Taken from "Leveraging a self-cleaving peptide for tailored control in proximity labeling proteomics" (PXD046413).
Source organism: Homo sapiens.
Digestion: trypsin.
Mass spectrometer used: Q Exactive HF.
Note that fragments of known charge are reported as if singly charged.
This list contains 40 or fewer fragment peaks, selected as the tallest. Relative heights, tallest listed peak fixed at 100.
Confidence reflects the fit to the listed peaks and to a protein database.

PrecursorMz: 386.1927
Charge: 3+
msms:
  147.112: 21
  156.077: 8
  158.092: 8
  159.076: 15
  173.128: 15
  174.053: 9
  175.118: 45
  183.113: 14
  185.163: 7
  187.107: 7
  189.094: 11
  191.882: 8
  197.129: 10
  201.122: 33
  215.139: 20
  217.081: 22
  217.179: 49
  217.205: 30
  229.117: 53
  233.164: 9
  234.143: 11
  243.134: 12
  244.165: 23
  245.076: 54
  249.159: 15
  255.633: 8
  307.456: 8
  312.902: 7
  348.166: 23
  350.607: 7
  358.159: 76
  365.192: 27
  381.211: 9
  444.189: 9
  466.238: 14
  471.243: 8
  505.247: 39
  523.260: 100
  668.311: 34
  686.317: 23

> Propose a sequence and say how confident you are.
LDELYGTW(+3.99)R 90%

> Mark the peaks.
y_1-NH3 158.092; int(GT) 159.076; y_1 175.118; a_2 201.122; int(EL-CO) 215.139; int(DE-CO) 217.081; b_2 229.117; int(EL) 243.134; int(DE) 245.076; y_2-NH3 348.166; b_3 358.159; y_2 365.192; y_3 466.238; b_4 471.243; y_4-H2O 505.247; y_4 523.260; y_5-H2O 668.311; y_5 686.317

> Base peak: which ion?
m/z 523.260 is labelled y_4, which refers to the last 4 residues (GTWR), charge 1+.

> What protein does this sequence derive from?
Large ribosomal subunit protein uL4 (RPL4, P36578), residues 260 to 268.